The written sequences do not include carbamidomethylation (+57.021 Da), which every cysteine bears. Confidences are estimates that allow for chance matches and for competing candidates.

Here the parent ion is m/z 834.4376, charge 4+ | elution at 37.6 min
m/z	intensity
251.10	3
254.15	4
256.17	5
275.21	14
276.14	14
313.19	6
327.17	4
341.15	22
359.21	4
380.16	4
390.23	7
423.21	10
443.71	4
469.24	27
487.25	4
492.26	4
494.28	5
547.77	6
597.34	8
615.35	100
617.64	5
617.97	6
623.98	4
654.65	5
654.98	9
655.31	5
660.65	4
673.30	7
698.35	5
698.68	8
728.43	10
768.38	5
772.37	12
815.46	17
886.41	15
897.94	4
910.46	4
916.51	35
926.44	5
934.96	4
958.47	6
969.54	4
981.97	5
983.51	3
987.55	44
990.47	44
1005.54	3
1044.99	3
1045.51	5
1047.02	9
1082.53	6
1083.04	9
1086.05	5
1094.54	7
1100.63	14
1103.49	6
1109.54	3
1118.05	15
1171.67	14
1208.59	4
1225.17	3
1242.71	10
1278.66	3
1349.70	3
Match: M[+15.9949]KFSYVNPTQIHFGQGQIAAIATSIPQDKK
Assignment confidence: almost certain
Precursor mass error: +1.0 ppm | Explained intensity: 83% | Bonds covered: 19 of 29 | From protein: Iron-containing alcohol dehydrogenase (VSAL_I1094, B6EJ51) | Position in protein: 1-30 | Residues whose order the peaks leave open: M1-K2, S4-Y5, P8-I11, H12-Q15, P26-Q27
Interpreted peaks: 275.21 is y(2); 390.23 is y(3); 615.35 is y(5); 728.43 is y(6); 815.46 is y(7); 916.51 is y(8); 987.55 is y(9); 494.28 is y(9)++; 1100.63 is y(10); 1171.67 is y(11); 1242.71 is y(12); 1005.54 is y(19)++; 1225.17 is y(23)++; 276.14 is b(2); 423.21 is b(3); 673.30 is b(5); 772.37 is b(6); 886.41 is b(7); 443.71 is b(7)++; 897.94 is b(15)++; 926.44 is b(16)++; 617.97 is b(16)+++; 990.47 is b(17)++; 660.65 is b(17)+++; 1047.02 is b(18)++; 698.35 is b(18)+++; 1082.53 is b(19)++; 1118.05 is b(20)++; 597.34 is y(5)-H2O; 969.54 is y(9)-H2O; 359.21 is b(3)-CH4SO; 981.97 is b(17)-NH3++; 1109.54 is b(20)-NH3++; 251.10 is int SY; 256.17 is int IAA; 313.19 is int QIA; 327.17 is int PTQ; 341.15 is int PQD; 469.24 is int PQDK; 698.68 is b(18)+++ isotope; 1083.04 is b(19)++ isotope

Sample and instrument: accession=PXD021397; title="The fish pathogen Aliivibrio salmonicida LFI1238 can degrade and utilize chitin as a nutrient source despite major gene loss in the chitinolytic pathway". Sample species: Aliivibrio salmonicida LFI1238. Conditions of this sample: strain: LFI1238; medium: minimal medium with 1% beta-chitin as sole carbon source; time: mid-exponential phase. Proteins were digested with trypsin. The mass spectrometer used was Q Exactive, with HCD as the fragmentation method.